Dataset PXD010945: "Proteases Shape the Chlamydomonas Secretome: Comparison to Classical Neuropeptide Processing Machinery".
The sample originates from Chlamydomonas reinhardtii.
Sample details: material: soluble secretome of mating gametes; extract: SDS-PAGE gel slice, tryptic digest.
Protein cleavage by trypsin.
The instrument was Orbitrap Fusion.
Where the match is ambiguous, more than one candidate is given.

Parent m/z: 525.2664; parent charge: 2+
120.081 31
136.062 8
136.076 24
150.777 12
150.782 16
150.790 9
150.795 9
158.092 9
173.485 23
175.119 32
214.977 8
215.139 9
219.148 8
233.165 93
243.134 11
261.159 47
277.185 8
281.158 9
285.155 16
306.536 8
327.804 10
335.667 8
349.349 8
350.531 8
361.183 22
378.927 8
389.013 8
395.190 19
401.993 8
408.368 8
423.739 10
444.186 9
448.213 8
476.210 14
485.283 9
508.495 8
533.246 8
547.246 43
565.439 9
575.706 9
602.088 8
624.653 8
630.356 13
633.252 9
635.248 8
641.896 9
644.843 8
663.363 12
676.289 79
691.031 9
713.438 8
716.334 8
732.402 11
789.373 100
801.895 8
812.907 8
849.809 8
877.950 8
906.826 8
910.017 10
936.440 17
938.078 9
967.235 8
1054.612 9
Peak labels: 175.12 y1 +R, 361.18 y3 +AD, 476.21 y4 +D, 547.25 y5 +A, 676.29 y6 +E, 789.37 y7 +I, 395.19 y7++, 936.44 y8 +F, 261.16 b2 +LF, 158.09 y1-NH3, 233.17 a2, 215.14 internal IE-CO, 243.13 internal IE, 120.08 F immonium
Putative peptide: LFIEADADR [0.99]
Modifications: none | Chemical formula: C46H72N12O16 | Theoretical neutral mass: 1048.5189 Da | Error: -0.6 ppm | Share of listed intensity explained: 52% | Bond coverage: 7 of 8 | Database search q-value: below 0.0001 | Residues whose order the peaks leave open: A7-D8